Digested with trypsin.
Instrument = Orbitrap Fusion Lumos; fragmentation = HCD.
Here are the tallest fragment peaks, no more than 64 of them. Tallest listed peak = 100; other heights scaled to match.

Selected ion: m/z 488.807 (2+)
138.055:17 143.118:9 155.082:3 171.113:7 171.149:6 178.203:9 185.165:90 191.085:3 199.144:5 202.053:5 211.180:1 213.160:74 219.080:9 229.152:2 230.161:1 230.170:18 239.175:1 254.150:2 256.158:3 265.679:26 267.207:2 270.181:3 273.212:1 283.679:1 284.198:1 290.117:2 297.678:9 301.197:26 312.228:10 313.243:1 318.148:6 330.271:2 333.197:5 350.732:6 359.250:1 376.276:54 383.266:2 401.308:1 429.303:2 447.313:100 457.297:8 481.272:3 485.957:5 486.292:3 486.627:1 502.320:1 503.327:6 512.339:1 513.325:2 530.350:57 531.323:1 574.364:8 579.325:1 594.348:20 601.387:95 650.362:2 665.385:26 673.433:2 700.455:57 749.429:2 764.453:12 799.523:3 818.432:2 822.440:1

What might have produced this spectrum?
IVVAM(+15.99)AK(+229.16)
Match confidence: confident, 99%

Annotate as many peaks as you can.
143.118 -> internal VA-CO; 171.113 -> internal VA; 171.149 -> internal VV-CO; 185.165 -> a2; 191.085 -> internal AM(+15.99)-CO; 199.144 -> internal VV; 213.160 -> b2; 219.080 -> internal AM(+15.99); 230.170 -> cleaved tag; 270.181 -> internal VVA; 290.117 -> internal AM(+15.99)A; 301.197 -> y4-CH4SO^2; 312.228 -> b3; 318.148 -> internal VAM(+15.99); 333.197 -> y4^2; 359.250 -> y1-NH3; 376.276 -> y1; 383.266 -> b4; 429.303 -> y2-H2O; 447.313 -> y2; 530.350 -> y3-CH4SO; 594.348 -> y3; 601.387 -> y4-CH4SO; 665.385 -> y4; 700.455 -> y5-CH4SO; 764.453 -> y5; 799.523 -> y6-CH4SO

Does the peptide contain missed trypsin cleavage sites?
It has none.

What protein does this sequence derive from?
Enoyl-CoA hydratase, mitochondrial (Echs1, Q8BH95), residues 235 to 241.